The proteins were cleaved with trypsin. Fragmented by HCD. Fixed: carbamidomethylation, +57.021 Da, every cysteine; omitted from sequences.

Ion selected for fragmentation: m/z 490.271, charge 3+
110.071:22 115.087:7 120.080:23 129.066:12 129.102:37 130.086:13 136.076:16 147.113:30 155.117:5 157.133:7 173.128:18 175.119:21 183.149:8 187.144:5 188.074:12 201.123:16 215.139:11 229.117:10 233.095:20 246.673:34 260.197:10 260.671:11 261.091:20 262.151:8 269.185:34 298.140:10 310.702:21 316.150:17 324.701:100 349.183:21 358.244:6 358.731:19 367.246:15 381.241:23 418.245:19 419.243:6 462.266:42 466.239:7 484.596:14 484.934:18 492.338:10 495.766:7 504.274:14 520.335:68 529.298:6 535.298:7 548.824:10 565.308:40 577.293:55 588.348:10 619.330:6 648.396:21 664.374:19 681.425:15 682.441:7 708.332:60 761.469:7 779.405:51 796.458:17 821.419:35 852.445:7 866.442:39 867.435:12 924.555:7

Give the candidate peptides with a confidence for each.
1. LRLHQLMDLSSR | confident

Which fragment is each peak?
y1 = 175.119, y2 = 262.151, y3 = 349.183, y4 = 462.266, y5 = 577.293, y6 = 708.332, y7 = 821.419, b4 = 520.335, b4^2 = 260.671, b5 = 648.396, b5^2 = 324.701, b6 = 761.469, b6^2 = 381.241, b8^2 = 504.274, y8-H2O^2 = 466.239, b8-NH3^2 = 495.766, a4 = 492.338, parent-NH3^3 = 484.596, internal-LS-CO = 173.128, internal-LS = 201.123, internal-DL = 229.117, internal-DLS-H2O = 298.140, internal-DLS = 316.150, H immonium = 110.071, parent-NH3^3 M+1 = 484.934

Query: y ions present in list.
y1, y2, y3, y4, y5, y6 and y7.

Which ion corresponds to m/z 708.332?
The peak at m/z 708.332 comes from y6, that is, the last 6 residues (MDLSSR), charge 1+.